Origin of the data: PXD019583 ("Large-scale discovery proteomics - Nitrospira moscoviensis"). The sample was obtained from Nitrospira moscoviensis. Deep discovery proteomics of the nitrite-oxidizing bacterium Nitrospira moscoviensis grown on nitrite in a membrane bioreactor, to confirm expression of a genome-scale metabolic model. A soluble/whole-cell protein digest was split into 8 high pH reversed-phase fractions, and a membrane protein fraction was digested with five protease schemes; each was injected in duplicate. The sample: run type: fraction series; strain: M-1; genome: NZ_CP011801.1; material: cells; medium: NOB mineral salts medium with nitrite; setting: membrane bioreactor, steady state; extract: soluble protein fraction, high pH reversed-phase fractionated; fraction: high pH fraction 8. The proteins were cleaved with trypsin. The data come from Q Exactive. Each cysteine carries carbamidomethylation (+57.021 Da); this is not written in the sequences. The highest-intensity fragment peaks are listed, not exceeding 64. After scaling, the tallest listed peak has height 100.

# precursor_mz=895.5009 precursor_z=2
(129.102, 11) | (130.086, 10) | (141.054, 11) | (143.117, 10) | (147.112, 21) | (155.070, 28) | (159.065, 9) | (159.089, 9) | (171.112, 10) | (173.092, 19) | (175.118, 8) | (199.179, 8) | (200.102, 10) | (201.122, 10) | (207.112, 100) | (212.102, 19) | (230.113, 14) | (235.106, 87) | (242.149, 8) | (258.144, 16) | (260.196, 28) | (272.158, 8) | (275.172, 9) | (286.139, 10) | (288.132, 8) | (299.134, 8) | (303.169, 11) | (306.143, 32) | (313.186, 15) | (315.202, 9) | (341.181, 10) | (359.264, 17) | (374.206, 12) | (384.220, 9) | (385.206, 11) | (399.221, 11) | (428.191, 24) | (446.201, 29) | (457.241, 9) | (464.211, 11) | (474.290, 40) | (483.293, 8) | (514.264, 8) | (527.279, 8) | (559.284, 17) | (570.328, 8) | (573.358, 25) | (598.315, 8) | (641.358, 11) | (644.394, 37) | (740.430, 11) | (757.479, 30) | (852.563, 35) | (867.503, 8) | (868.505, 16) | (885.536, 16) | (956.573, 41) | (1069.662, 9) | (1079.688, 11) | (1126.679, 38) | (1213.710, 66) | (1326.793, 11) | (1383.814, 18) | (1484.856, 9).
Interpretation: SFATGLSGLAQLAVDVLK
Assignment confidence: 0.99
Theoretical neutral mass: 1788.9985 Da
Mass error: -6.3 ppm
Explained intensity: 76%
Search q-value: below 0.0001
From protein: YhdP central domain-containing protein (NITMOv2_3250, A0A0K2GFA7)
Position in protein: 1071-1088
Order not fixed by the main ion series: S1-F2
Explained peaks: 129.102 [y1-H2O] | 130.086 [y1-NH3] | 143.117 [int GL-CO] | 147.112 [y1] | 171.112 [int GL] | 173.092 [int AT] | 200.102 [int AQ] | 201.122 [int LS] | 207.112 [a2] | 212.102 [int ATG-H2O] | 230.113 [int ATG] | 235.106 [b2] | 242.149 [int QL] | 258.144 [int GLS] | 260.196 [y2] | 272.158 [int TGL] | 286.139 [int AVD] | 288.132 [b3-H2O] | 306.143 [b3] | 313.186 [int LAQ] | 359.264 [y3] | 384.220 [int AQLA] | 385.206 [int AVDV] | 399.221 [int LAVD] | 446.201 [b5-H2O] | 464.211 [b5] | 474.290 [y4] | 559.284 [b6-H2O] | 573.358 [y5] | 644.394 [y6] | 757.479 [y7] | 868.505 [y8-NH3] | 885.536 [y8] | 956.573 [y9] | 1069.662 [y10] | 1126.679 [y11] | 1213.710 [y12] | 1326.793 [y13] | 1383.814 [y14] | 1484.856 [y15]